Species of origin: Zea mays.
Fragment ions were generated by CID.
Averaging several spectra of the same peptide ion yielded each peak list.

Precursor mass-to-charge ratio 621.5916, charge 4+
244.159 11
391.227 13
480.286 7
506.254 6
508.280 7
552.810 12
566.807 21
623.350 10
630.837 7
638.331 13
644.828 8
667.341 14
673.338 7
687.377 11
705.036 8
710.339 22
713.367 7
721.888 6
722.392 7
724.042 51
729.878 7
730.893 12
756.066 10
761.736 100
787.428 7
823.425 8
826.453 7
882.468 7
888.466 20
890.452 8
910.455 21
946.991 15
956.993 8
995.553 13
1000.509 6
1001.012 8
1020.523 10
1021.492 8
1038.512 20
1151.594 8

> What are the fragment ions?
244.159: y2
391.227: y3
506.254: y4
710.339: y6
823.425: y7
910.455: y8
1038.512: y9
1151.594: y10
644.828: y11^2
673.338: y12^2
729.878: y13^2
888.466: y16^2
956.993: y17^2
638.331: y17^3
1000.509: y18^2
667.341: y18^3
705.036: y19^3
724.042: y20^3
761.736: y21^3
787.428: b15^2
1021.492: y9-17
1001.012: y18^2 isotope

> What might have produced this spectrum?
SILGLSHGFLLGHLQSLGFDFPK [high]

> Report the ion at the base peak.
m/z 761.736 is y21^3: the last 21 residues (LGLSHGFLLGHLQSLGFDFPK), charge 3+.